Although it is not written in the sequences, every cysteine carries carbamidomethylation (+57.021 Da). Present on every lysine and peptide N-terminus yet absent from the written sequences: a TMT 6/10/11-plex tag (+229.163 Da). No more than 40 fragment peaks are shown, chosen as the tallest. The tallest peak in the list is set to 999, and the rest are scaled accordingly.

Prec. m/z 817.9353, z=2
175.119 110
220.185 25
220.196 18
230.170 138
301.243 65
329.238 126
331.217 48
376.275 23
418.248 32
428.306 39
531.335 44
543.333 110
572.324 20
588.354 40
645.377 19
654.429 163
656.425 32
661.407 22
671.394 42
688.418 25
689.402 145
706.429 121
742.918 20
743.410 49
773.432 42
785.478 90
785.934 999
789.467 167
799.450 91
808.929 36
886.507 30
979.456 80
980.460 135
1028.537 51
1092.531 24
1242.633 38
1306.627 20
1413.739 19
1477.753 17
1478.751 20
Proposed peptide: VVDLTEM(ox)QAVER [99%]
Modifications: oxidation on M7 | Precursor error: +0.8 ppm | Intensity explained: 56% | Cleavages seen: 6 of 11 | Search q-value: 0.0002 | Protein: Acetolactate synthase small subunit (ilvN, A0A6M4X4Z3) | Location: 73-84 | Species: Oceanidesulfovibrio marinus | Neutral mass: 1633.856 Da | Stretches of unproven order: T5-E6, M7-E11
What each peak is:
175.119,y1+
230.170,whole tag
301.243,a1+
329.238,b1+
428.306,b2+
543.333,b3+
785.934,prec-CH4SO++
808.929,prec-H2O++
886.507,b6+
979.456,y8+
1028.537,y9-CH4SO+
1092.531,y9+
1242.633,y11-CH4SO+
1306.627,y11+

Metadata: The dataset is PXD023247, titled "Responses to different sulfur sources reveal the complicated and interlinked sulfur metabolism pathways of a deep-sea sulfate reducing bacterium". Sample species: Oceanidesulfovibrio marinus. Conditions of this sample: run type: fraction series; strain: CS1; material: cells. Proteins were subjected to digestion with trypsin. Which instrument and fragmentation? Q Exactive Plus and HCD.